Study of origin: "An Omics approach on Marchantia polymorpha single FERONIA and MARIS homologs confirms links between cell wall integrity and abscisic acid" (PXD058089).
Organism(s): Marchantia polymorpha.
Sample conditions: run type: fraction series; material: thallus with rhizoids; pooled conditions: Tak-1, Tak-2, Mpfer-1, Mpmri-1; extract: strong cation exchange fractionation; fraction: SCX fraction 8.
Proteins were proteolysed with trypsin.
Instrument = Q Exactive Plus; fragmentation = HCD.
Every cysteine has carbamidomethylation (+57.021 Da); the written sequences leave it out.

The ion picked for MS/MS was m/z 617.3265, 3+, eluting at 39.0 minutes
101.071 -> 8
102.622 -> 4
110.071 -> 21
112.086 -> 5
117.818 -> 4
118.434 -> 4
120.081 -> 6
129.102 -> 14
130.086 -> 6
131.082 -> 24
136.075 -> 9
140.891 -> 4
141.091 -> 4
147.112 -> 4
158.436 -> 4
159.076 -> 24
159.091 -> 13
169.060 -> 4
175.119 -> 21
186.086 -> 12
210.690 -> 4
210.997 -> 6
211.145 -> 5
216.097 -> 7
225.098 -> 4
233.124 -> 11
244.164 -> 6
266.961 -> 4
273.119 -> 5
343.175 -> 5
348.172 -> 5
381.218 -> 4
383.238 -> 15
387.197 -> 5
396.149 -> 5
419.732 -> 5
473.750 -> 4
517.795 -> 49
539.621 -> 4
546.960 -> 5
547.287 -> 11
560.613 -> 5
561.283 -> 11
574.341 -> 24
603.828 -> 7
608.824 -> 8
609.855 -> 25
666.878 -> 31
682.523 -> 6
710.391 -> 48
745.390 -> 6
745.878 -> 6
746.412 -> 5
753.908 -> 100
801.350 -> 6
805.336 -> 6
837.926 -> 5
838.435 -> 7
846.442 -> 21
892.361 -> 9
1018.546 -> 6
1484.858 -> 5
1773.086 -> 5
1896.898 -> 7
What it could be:
1) SAGQSSNALPVAPRPQNR (99%)
Chemical formula: C76H128N28O26; Calculated mass: 1848.9555 Da; Mass error: +1.2 ppm; Intensity explained: 60%; Cleavages seen: 10 of 17; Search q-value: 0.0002; From protein: Auxin transport protein BIG (AXG93_4324s1370, A0A176VZX8); Organism: Marchantia polymorpha; Observed mass: 1848.958 Da; Stretches of unproven order: S1-A2, P10-V11, A12-N17
Fragment assignments: 101.07: imm. Q; 112.09: imm. R-NH3; 131.08: a2; 159.08: b2; 175.12: y1; 186.09: int. GQ; 211.15: int. LP; 216.10: b3; 273.12: int. GQS; 419.73: y7²⁺; 517.80: y9²⁺; 574.34: y10²⁺; 609.86: y11²⁺; 666.88: y12²⁺; 710.39: y13²⁺; 745.39: y14-NH3²⁺; 753.91: y14²⁺; 837.93: y16-NH3²⁺; 838.44: b17²⁺; 846.44: y16²⁺